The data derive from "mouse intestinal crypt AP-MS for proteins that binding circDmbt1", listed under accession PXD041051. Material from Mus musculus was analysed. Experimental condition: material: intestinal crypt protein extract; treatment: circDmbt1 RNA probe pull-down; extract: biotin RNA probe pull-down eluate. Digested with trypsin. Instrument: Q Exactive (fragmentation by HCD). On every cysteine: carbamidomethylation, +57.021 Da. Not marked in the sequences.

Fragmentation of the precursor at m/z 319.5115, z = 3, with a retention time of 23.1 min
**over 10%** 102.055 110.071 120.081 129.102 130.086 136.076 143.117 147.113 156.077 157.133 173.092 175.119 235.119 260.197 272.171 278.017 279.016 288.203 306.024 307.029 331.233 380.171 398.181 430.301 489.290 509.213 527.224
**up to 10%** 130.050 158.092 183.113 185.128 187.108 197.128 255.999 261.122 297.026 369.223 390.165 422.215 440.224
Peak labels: 147.11: y1; 260.20: y2; 331.23: y3; 430.30: y4; 235.12: b2; 398.18: b3; 527.22: b4; 129.10: y1-18; 130.09: y1-17; 380.17: b3-18; 509.21: b4-18; 157.13: int AI-28; 185.13: int AI; 261.12: int PY; 390.17: int PYE; 102.06: imm E; 110.07: imm H; 136.08: imm Y
Proposed peptide: HPYEVAIK (prob. 0.99)
Modified residues: none
Molecular formula: C45H69N11O12
Monoisotopic mass: 955.5127 Da
Error: -0.0 ppm
Backbone bonds with an ion: 6 of 7
Protein: Peroxisomal bifunctional enzyme (Ehhadh, Q9DBM2)
Protein positions: 241-248
Taxon: Mus musculus
Measured neutral mass: 955.513 Da